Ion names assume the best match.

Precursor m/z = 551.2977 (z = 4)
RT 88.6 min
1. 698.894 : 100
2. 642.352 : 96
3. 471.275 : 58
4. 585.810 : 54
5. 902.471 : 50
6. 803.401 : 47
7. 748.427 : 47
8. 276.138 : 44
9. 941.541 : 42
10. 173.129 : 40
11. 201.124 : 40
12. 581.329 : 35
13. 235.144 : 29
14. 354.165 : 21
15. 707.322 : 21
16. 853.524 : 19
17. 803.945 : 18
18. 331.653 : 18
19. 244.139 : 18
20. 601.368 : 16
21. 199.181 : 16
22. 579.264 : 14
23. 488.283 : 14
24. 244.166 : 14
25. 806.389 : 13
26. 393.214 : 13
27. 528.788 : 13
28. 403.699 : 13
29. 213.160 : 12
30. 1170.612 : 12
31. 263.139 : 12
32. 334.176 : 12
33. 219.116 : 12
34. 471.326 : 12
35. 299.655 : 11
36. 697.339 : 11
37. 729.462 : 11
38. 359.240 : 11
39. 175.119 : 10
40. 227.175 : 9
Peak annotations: 175.119 [y1], 199.181 [internal LI-CO], 213.160 [internal VL], 227.175 [internal LI], 276.138 [b2], 354.165 [b6^2+], 359.240 [y3], 403.699 [b7^2+], 471.275 [y8^2+], 488.283 [y4], 528.788 [y9^2+], 579.264 [b5], 585.810 [y10^2+], 601.368 [y5], 642.352 [y11^2+], 698.894 [y12^2+], 707.322 [b6], 729.462 [y6], 748.427 [y13^2+], 803.945 [y14-NH3^2+], 806.389 [b7], 941.541 [y8], 1170.612 [y10]
Peptide matches:
1) M(ox)KM(ox)GVQVLINDPDKLEAIR [secure]
Modified residues: oxidation on M1 and oxidation on M3
Formula: C94H164N26O30S2
Precursor error: +3.1 ppm
Measured neutral mass: 2201.162 Da
Stretches of unproven order: M1-K2, M3-V5, P12-D13, A17-I18

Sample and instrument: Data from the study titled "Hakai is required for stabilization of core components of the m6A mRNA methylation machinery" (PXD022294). The biological material was derived from Drosophila melanogaster. Conditions of this sample: strain: S2R+; material: cells; silac mix: Hakai knockdown (heavy) vs lacZ control knockdown (light), forward. Proteolytic enzyme: trypsin. Fragmentation was carried out by HCD, with Q Exactive Plus as the instrument.